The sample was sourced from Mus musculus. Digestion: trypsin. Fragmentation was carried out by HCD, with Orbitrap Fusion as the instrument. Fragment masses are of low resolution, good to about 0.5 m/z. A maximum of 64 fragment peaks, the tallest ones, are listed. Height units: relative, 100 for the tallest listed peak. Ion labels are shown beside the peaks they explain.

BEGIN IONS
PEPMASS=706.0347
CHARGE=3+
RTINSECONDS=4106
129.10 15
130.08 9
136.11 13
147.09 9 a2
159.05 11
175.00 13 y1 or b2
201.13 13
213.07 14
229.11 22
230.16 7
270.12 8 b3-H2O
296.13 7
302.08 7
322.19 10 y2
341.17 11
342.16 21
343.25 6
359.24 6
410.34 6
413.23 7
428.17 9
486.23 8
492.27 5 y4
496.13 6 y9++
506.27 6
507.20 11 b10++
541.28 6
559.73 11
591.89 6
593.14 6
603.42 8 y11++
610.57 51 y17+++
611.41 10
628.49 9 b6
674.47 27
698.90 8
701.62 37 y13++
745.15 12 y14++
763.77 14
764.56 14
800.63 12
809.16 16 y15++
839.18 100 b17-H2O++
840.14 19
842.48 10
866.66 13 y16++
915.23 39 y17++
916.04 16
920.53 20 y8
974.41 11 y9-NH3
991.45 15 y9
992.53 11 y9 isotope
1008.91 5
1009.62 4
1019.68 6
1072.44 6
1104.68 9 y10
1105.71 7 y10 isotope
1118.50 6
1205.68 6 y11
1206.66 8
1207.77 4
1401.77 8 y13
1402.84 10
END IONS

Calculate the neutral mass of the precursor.
Neutral mass: 2115.082 Da; formula: (m/z − 1.00728) × 3.

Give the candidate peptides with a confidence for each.
SSLPDQSPVTLASGHFAVFR
Confidence: 99%

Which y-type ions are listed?
y2, y4, y8, y9, y10, y11, y13, y14, y15, y16 and y17.